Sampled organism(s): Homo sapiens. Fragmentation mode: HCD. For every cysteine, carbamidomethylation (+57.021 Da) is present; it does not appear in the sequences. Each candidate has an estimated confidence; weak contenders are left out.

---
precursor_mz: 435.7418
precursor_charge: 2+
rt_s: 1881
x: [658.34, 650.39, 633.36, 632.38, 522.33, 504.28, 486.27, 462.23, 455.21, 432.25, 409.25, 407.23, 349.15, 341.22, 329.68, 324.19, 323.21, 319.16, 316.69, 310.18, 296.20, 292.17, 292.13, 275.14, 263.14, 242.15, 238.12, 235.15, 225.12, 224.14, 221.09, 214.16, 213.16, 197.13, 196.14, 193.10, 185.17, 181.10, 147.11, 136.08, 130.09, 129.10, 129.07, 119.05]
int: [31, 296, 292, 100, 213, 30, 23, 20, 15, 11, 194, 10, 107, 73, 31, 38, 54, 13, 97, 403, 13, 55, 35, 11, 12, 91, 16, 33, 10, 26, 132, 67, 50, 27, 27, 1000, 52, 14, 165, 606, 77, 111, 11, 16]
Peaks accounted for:
m/z 147.11: y(1) +K
m/z 310.18: y(2) +Y
m/z 409.25: y(3) +V
m/z 522.33: y(4) +I
m/z 650.39: y(5) +Q
m/z 407.23: y(6)^2 +Y
m/z 221.09: b(2) +GY
m/z 349.15: b(3) +Q
m/z 462.23: b(4) +I
m/z 129.10: y(1)-H2O
m/z 130.09: y(1)-NH3
m/z 292.17: y(2)-H2O
m/z 633.36: y(5)-NH3
m/z 193.10: a(2)
m/z 185.17: int IV-CO
m/z 213.16: int IV
m/z 214.16: int QI-CO
m/z 235.15: int VY-CO
m/z 242.15: int QI
m/z 263.14: int VY
m/z 292.13: int YQ
m/z 341.22: int QIV
m/z 504.28: int YQIV
m/z 136.08: Y immonium
Sequence: GYQIVYK
Certainty: confident, 99%
Runners-up: nothing close
PTMs: none
Formula: C42H63N9O11
Calculated monoisotopic mass: 869.4647 Da
Precursor error: +5.0 ppm
Share of listed intensity explained: 88%
From protein: Olfactomedin-like protein 3 (OLFML3, Q9NRN5)